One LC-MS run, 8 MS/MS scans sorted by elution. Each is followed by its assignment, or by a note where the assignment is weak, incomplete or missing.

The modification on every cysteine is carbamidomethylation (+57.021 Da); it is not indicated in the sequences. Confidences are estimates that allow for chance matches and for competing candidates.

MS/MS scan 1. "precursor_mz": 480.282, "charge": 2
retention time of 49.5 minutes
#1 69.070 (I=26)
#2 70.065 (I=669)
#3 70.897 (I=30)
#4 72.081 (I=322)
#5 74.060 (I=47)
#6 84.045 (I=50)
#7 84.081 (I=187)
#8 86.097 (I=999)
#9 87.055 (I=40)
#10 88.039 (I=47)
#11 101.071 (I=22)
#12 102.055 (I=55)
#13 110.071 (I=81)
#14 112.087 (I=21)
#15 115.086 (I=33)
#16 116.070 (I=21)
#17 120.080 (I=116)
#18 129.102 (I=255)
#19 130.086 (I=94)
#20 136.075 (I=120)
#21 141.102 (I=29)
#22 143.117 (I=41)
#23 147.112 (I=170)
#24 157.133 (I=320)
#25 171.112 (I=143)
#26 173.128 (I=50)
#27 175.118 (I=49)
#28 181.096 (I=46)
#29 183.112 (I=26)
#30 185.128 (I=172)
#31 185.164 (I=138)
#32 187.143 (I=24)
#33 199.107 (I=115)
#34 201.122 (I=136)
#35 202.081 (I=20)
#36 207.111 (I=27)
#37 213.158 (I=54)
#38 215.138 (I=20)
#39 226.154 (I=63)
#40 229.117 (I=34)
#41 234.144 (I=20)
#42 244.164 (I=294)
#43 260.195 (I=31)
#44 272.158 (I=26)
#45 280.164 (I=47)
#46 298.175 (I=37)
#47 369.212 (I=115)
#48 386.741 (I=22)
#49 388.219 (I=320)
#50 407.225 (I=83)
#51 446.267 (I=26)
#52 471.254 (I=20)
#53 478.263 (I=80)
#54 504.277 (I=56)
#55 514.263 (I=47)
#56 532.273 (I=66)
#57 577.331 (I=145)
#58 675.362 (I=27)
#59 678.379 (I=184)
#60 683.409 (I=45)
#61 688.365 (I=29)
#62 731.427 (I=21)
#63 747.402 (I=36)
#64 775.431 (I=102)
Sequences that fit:
- IAPTVAYPK (firm, 98%)
Modifications: none
Monoisotopic mass: 958.5488 Da
Intensity explained: 81%
Bond coverage: 7 of 8
Fragment ions:
imm(P)	70.07
imm(V)	72.08
imm(T)	74.06
imm(K-NH3)	84.08
imm(L/I)	86.10
y1-H2O	129.10
y1-NH3	130.09
imm(Y)	136.08
internal-VA-CO	143.12
y1	147.11
a2	157.13
internal-VA	171.11
internal-TV-CO	173.13
internal-PT-H2O	181.10
internal-TV-H2O	183.11
b2	185.13
internal-PT	199.11
internal-TV	201.12
y2-H2O	226.15
y2	244.16
internal-TVA	272.16
internal-PTV-H2O	280.16
internal-PTV	298.18
internal-APTV	369.21
y7^2	388.22
y3	407.23
y4	478.26
internal-PTVAY	532.27
y5	577.33
y6	678.38
y7	775.43

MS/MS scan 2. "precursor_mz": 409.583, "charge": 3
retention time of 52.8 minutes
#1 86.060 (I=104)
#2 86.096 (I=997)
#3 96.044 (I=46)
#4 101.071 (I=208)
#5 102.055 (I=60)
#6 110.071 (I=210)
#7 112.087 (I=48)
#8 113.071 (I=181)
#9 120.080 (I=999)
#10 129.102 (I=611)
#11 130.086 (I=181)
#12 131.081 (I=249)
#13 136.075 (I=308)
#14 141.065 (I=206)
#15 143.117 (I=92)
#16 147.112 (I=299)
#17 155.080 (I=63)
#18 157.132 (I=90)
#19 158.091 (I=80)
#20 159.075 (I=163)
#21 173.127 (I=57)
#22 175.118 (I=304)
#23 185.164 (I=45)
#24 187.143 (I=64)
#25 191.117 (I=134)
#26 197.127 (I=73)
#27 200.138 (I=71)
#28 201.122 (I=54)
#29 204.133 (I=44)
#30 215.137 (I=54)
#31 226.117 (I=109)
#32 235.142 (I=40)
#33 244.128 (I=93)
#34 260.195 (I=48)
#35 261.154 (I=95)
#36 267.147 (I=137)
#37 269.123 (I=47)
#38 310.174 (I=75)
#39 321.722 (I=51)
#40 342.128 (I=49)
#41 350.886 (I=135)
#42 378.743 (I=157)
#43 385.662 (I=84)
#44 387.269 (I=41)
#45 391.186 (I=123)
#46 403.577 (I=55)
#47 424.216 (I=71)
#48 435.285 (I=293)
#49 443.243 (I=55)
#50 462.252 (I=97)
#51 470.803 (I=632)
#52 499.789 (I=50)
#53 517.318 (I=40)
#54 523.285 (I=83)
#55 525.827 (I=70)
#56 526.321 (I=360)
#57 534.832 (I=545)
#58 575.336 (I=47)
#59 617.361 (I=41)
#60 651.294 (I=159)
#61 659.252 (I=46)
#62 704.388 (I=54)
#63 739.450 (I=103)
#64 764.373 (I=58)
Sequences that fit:
- GTQALNVRVIR (firm, 98%)
Modifications: none
Monoisotopic mass: 1225.7255 Da
Intensity explained: 44%
Bond coverage: 7 of 10
Fragment ions:
imm(L/I)	86.10
imm(Q)	101.07
imm(R-NH3)	112.09
a2	131.08
b2-H2O	141.07
y1-NH3	158.09
b2	159.08
y1	175.12
b3-H2O	269.12
y5^2	321.72
y6^2	378.74
y3	387.27
precursor-H2O^3	403.58
y7^2	435.29
y8^2	470.80
y9-NH3^2	526.32
y9^2	534.83
y6-NH3	739.45

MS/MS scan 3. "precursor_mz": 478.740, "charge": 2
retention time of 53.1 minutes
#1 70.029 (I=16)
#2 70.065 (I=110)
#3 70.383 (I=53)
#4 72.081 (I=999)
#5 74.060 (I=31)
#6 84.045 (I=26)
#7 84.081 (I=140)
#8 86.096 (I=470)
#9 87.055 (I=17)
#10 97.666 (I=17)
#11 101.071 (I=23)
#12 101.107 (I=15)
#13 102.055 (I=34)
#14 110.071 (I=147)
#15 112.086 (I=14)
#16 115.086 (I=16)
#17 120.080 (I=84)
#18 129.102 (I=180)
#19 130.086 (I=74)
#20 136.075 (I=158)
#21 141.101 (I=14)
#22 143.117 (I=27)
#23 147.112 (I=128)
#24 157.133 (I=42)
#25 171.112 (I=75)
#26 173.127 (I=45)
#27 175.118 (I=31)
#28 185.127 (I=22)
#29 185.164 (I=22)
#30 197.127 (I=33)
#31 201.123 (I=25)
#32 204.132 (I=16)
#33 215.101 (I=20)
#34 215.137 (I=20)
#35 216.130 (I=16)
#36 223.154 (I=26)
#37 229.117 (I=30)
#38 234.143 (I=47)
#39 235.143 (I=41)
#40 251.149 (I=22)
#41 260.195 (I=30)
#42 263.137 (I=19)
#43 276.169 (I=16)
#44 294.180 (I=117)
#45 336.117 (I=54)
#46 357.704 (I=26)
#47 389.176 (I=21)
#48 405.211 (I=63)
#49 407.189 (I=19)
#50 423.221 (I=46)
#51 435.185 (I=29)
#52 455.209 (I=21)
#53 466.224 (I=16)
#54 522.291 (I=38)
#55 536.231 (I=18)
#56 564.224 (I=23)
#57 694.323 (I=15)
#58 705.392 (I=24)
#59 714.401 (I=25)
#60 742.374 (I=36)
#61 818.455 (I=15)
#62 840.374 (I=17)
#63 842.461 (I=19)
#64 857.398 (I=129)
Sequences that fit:
- VDGYVEFK (good, 95%)
Modifications: none
Monoisotopic mass: 955.4651 Da
Intensity explained: 61%
Bond coverage: 6 of 7
Fragment ions:
imm(V)	72.08
imm(E-H2O)	84.05
imm(K-NH3)	84.08
imm(K)	101.11
imm(E)	102.06
imm(F)	120.08
y1-H2O	129.10
y1-NH3	130.09
imm(Y)	136.08
y1	147.11
internal-VE-CO	201.12
b2	215.10
internal-VE	229.12
internal-YV-CO	235.14
internal-YV	263.14
y2-H2O	276.17
y2	294.18
internal-DGY	336.12
y3-H2O	405.21
a4	407.19
y3	423.22
b4	435.19
y4	522.29
y6	742.37
y7-NH3	840.37
y7	857.40

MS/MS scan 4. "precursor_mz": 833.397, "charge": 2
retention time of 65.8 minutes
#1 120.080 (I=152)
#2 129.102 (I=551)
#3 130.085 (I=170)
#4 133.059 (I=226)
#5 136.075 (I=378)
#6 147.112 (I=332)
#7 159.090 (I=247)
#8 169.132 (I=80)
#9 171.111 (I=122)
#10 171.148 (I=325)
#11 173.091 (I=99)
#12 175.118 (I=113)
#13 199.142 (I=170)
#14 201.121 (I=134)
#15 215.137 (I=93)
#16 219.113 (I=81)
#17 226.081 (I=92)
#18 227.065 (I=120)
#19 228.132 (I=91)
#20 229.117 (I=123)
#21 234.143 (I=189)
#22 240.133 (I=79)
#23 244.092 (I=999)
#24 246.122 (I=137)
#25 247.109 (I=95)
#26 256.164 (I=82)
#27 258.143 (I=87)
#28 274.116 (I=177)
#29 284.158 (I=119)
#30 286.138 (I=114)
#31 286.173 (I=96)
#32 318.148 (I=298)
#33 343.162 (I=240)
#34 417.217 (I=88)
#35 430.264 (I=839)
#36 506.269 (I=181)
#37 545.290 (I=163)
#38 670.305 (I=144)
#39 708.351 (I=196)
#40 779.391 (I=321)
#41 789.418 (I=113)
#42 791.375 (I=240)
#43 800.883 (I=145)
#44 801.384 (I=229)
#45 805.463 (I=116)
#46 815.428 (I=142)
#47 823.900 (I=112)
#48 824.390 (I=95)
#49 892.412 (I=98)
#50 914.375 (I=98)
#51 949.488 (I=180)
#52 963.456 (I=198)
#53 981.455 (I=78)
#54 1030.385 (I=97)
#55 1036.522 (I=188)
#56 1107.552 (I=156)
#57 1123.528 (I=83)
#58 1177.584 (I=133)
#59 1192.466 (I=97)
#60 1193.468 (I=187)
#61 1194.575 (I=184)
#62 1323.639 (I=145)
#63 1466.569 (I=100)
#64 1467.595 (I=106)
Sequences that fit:
- DQVESASGIAYDPVSK (good, 90%)
Modifications: none
Monoisotopic mass: 1664.7893 Da
Intensity explained: 54%
Bond coverage: 11 of 15
Fragment ions:
y1-H2O	129.10
y1-NH3	130.09
imm(Y)	136.08
y1	147.11
internal-GI	171.11
internal-VE-CO	201.12
b2-H2O	226.08
b2-NH3	227.07
internal-QV	228.13
internal-VE	229.12
y2	234.14
internal-SGI-H2O	240.13
b2	244.09
internal-SGI	258.14
internal-PVS	284.16
b3	343.16
y4	430.26
y5	545.29
y6	708.35
y7	779.39
precursor-H2O^2	824.39
y9	949.49
y10	1036.52
y11	1107.55
y12-NH3	1177.58
y13	1323.64

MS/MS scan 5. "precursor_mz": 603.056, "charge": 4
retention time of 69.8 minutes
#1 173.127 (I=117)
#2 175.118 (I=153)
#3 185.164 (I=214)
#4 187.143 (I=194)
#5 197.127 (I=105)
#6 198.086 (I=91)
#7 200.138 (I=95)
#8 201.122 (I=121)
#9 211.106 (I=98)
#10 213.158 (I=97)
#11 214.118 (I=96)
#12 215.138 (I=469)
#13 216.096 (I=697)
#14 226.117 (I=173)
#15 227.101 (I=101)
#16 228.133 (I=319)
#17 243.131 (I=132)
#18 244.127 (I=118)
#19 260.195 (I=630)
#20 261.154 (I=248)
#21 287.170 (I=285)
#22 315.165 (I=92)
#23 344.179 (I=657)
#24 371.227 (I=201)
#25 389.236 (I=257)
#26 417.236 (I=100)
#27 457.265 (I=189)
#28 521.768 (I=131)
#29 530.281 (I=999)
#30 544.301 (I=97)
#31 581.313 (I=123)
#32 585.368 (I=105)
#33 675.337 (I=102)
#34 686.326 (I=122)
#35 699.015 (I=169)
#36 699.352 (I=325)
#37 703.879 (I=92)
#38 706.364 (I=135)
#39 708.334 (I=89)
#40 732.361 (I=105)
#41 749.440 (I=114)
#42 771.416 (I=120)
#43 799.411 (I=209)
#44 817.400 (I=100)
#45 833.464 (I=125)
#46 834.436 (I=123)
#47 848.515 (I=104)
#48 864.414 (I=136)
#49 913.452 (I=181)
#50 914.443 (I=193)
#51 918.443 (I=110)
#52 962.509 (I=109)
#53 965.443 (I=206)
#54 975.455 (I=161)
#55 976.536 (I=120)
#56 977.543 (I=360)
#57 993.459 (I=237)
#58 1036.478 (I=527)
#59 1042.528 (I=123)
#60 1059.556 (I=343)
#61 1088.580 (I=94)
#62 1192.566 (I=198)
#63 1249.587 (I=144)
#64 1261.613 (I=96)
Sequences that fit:
- TGGVAFRAPYQSDPEMRTAINK (good, 90%)
Modifications: none
Monoisotopic mass: 2408.1907 Da
Intensity explained: 36%
Bond coverage: 8 of 21
Fragment ions:
b3-H2O	198.09
internal-GGV	214.12
b3	216.10
internal-GVA	228.13
y2-NH3	244.13
y2	261.15
a4	287.17
b4	315.17
y7^2	417.24
y9-NH3^2	521.77
y9^2	530.28
y17^3	675.34
internal-PEMRTA	686.33
y18^3	699.02
y18^3 isotope	699.35
y7	833.46
y8	962.51
y9-NH3	1042.53
y9	1059.56
y11	1261.61

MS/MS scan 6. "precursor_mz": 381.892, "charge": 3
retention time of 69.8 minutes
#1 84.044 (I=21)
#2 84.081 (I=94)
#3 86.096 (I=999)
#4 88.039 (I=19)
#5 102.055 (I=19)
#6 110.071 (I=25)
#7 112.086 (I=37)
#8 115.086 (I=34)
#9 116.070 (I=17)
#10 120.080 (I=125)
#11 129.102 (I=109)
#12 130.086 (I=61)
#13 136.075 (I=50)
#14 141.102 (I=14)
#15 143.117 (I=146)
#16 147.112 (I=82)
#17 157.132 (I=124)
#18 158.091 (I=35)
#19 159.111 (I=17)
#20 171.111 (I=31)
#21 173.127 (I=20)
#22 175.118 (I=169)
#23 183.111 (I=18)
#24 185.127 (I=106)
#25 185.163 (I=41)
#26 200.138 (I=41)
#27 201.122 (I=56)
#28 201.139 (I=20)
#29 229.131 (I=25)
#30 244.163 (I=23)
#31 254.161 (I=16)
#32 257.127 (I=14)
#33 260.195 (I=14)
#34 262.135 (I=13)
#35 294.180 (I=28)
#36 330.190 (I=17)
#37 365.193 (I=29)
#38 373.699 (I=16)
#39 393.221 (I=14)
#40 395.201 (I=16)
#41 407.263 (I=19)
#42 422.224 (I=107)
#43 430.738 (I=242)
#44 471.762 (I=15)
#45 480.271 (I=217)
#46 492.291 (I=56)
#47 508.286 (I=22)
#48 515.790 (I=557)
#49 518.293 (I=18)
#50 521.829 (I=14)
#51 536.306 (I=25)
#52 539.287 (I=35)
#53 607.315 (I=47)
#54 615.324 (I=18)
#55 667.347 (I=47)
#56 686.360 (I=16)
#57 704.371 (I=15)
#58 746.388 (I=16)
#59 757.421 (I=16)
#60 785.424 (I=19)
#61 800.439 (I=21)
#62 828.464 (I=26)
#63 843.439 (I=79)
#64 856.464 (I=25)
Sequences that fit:
- IAVPRDVFAR (firm, 98%)
Modifications: none
Monoisotopic mass: 1142.6560 Da
Intensity explained: 73%
Bond coverage: 7 of 9
Fragment ions:
imm(L/I)	86.10
imm(D)	88.04
imm(R-NH3)	112.09
imm(F)	120.08
internal-AV-CO	143.12
a2	157.13
y1-NH3	158.09
internal-AV	171.11
y1	175.12
b2	185.13
y2-NH3	229.13
internal-PR	254.16
y6-NH3^2	373.70
y3	393.22
y7-NH3^2	422.22
y7^2	430.74
y8-NH3^2	471.76
y8^2	480.27
y4	492.29
y9^2	515.79
y5	607.32
internal-PRDVF	615.32
internal-PRDVFA	686.36
y6-NH3	746.39
y7-NH3	843.44

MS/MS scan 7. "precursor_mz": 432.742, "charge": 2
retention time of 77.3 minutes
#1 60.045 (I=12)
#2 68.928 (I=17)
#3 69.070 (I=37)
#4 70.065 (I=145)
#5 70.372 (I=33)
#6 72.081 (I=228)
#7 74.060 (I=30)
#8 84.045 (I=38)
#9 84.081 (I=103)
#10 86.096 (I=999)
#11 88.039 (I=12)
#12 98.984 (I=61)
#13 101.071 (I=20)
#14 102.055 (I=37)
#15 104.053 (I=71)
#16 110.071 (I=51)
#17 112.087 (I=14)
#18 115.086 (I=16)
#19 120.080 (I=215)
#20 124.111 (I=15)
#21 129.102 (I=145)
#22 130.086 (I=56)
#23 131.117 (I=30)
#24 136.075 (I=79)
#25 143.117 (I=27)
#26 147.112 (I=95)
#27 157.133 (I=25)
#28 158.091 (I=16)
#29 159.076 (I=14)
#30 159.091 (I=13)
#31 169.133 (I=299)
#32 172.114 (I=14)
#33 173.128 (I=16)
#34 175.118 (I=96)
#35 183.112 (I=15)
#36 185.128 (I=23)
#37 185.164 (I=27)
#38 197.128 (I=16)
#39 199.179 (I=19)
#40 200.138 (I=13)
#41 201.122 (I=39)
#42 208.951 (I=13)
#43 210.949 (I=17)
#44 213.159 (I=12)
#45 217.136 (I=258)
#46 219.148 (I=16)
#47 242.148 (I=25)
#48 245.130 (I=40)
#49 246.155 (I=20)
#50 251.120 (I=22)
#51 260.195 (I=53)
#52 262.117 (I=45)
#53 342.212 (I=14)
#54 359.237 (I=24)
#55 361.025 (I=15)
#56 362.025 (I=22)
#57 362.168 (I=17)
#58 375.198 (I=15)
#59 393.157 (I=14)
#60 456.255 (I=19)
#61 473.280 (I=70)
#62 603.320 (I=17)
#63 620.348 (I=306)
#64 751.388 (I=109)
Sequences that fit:
- IMFNLAR (good, 95%)
Modifications: none
Monoisotopic mass: 863.4687 Da
Intensity explained: 55%
Bond coverage: 6 of 6
Fragment ions:
imm(L/I)	86.10
imm(M)	104.05
imm(R-NH3)	112.09
imm(F)	120.08
internal-LA-CO	157.13
y1-NH3	158.09
y1	175.12
internal-LA	185.13
a2	217.14
b2	245.13
y2	246.16
internal-FN	262.12
y3-NH3	342.21
y3	359.24
internal-FNL	375.20
internal-MFN	393.16
y4-NH3	456.26
y4	473.28
y5-NH3	603.32
y5	620.35
y6	751.39

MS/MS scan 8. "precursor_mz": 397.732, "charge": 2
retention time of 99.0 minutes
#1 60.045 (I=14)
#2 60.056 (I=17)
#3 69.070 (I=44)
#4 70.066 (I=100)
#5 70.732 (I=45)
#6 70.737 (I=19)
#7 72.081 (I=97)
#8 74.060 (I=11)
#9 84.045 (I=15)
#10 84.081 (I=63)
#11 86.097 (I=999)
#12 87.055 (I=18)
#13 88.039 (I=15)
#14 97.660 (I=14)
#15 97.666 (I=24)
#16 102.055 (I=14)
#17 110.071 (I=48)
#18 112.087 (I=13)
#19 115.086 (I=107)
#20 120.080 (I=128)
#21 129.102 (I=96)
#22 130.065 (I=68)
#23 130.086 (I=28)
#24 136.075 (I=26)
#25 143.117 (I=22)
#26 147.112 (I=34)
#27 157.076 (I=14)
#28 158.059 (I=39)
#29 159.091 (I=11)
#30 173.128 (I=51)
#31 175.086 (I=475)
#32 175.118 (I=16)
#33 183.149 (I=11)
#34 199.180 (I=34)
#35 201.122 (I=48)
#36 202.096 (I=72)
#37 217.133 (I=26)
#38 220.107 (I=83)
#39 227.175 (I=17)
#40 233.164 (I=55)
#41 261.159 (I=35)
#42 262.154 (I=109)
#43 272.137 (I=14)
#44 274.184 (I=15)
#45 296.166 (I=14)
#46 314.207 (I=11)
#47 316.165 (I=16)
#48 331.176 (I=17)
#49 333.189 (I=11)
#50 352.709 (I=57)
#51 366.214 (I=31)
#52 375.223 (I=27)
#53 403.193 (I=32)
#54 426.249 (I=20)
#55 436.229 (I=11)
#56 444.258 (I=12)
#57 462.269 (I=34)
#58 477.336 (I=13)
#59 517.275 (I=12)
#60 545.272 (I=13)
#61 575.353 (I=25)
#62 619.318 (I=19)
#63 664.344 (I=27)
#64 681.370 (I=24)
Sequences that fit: no reliable match

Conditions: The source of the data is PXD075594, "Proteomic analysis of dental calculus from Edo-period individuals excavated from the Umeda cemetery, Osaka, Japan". Sample details: organism: Homo sapiens; material: dental calculus (archaeological). Digest: trypsin. Instrument: Q Exactive Plus; fragmentation: HCD.